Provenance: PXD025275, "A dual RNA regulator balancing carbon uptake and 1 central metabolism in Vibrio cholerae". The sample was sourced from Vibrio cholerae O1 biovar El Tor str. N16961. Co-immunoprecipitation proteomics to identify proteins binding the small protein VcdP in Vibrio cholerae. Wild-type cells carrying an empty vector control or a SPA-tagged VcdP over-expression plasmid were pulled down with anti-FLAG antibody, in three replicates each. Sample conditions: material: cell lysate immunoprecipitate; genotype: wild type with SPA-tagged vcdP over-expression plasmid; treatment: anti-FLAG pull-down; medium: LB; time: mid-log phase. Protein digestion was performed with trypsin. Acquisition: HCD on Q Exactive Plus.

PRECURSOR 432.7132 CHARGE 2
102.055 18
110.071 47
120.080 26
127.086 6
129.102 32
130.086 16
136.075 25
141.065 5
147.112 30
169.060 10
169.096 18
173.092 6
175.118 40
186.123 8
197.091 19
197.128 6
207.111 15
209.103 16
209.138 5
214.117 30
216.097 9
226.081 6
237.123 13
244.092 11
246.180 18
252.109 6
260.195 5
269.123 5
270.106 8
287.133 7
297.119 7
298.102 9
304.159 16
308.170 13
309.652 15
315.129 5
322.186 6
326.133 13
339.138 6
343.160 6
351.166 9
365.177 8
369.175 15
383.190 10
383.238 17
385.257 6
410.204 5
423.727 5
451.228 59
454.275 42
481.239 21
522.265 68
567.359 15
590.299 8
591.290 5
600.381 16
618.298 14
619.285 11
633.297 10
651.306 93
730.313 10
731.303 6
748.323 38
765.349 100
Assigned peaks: 175.12 y1+ +R, 304.16 y2+ +E, 451.23 y3+ +F, 522.27 y4+ +A, 651.31 y5+ +E, 765.35 y6+ +N, 214.12 b2+ +VN, 343.16 b3+ +E, 287.13 y2-NH3+, 633.30 y5-H2O+, 748.32 y6-NH3+, 197.09 b2-NH3+, 326.13 b3-NH3+, 186.12 a2+, 216.10 int(NE-CO), 226.08 int(NE-H2O), 244.09 int(NE), 297.12 int(NEA-H2O), 315.13 int(NEA), 102.06 imm(E), 120.08 imm(F)
Putative peptide: VNEAFER (very high)
PTMs: none
Molecular formula: C37H57N11O13
Calculated monoisotopic mass: 863.4137 Da
Intensity explained: 51%
Cleavages seen: 6 of 6
Protein: CD-NTase/cGAS isopeptidase (cap3, Q9KVG5)
Measured neutral mass: 863.412 Da
Order not shown by the fragments: none